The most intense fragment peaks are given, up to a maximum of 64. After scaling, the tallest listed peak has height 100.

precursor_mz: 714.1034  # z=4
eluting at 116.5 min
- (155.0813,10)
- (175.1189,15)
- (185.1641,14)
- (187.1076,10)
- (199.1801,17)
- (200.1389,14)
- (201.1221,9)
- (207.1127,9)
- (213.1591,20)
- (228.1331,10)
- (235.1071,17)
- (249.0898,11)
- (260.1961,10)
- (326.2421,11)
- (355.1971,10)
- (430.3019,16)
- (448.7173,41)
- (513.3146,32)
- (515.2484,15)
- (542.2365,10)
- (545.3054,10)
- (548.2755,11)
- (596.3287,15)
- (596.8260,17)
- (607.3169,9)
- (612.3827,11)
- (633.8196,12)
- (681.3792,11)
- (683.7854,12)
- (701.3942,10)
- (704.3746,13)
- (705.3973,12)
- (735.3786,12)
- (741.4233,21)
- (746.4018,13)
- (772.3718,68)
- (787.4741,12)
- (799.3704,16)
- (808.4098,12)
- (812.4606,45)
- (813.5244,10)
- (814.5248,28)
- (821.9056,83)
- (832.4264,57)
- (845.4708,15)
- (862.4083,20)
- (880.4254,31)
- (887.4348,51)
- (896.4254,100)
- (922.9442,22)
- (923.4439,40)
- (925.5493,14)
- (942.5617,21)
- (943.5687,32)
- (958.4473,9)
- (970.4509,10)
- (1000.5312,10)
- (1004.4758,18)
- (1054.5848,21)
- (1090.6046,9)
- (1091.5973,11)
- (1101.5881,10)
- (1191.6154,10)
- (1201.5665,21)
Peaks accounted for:
y1 +R 175.1189
y4 +GYM[Oxidation] 542.2365
y7 +GTV 799.3704
y8 +P 896.4254
y8 2+ 448.7173
y24 3+ 880.4254
b6 607.3169
b12 2+ 633.8196
b14 2+ +YN 772.3718
b14 3+ 515.2484
b15 2+ +V 821.9056
b15 3+ 548.2755
b16 2+ +M 887.4348
b17 2+ +A 922.9442
y7-CH4SO 735.3786
y8-CH4SO 832.4264
a2 187.1076
PGTV internal 355.1971
b17 2+ 13C 923.4439
Candidate: DVVHGVHIHGTNYNVMAIPGTVGYM[Oxidation]R
ID confidence: 90%
Modifications: oxidation on M25 | Molecular formula: C125H193N37O36S2 | Bond coverage: 11 of 25 | Source protein: Cytochrome c oxidase subunit II (coxB2, O67936) | Protein positions: 29-54 | Protein's organism: Aquifex aeolicus | Measured neutral mass: 2852.384 Da | Stretches of unproven order: D1-V2, V3-V6, H7-N12, Y13-N14, G20-V22, G23-M25

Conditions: The sample was prepared from Aquifex aeolicus. Experimental condition: strain: VF5; material: cells; medium: SME mineral medium with thiosulfate under H2/CO2; time: late exponential phase; extract: total protein extract (5% SDS), S-Trap digestion. Digest: trypsin. Note that the data were acquired on Q Exactive with HCD fragmentation.